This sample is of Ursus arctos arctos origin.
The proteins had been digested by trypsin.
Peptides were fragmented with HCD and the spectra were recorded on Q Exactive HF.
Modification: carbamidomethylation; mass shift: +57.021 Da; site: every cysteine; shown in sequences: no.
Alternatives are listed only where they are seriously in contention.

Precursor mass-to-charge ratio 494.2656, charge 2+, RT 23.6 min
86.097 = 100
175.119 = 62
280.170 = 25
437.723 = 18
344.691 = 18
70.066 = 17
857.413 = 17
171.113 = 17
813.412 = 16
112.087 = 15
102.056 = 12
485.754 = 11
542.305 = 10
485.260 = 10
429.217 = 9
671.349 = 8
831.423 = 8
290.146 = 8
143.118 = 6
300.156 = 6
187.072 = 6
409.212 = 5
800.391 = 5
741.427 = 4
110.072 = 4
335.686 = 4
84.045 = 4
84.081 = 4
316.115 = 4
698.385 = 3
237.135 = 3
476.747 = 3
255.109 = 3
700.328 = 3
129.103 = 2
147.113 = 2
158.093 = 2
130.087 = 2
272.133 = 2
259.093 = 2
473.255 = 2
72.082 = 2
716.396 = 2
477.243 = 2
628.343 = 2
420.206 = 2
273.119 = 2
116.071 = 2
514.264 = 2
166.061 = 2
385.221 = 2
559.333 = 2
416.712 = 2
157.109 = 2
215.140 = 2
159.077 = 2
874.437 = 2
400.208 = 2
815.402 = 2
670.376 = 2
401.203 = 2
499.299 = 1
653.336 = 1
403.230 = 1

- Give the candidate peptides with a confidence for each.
  LGEELRDR
Match probability: 0.99

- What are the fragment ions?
  Imm-L/I (86.097); y_1 (175.119); y_4^2+ (280.170); y_7^2+ (437.723); y_5^2+ (344.691); y_7-NH3 (857.413); b_2 (171.113); b_7 (813.412); Imm-R-NH3 (112.087); Imm-E (102.056); p-NH3^2+ (485.754); y_4-NH3 (542.305); p-H2O^2+ (485.260); y_3-NH3 (429.217); y_5-NH3 (671.349); y_2 (290.146); a_2 (143.118); b_3 (300.156); GE internal (187.072); y_6^2+ (409.212); y_6-NH3 (800.391); y_5-H2O^2+ (335.686); Imm-E-H2O (84.045); GEE internal (316.115); b_6 (698.385); y_1-NH3 (158.093); y_2-H2O (272.133); EE internal (259.093); y_2-NH3 (273.119); ELRD internal (514.264); LRD internal (385.221); y_4 (559.333); y_1-H2O (157.109); GE-CO internal (159.077); y_7 (874.437); y_6-H2O^2+ (400.208)

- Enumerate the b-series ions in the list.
  b2, b3, b6 and b7.

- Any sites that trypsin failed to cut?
  It contains 1, located after R6.

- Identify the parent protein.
  Apolipoprotein A-I (APOA1, A0A452S0P0, Ursus americanus), residues 167 to 174.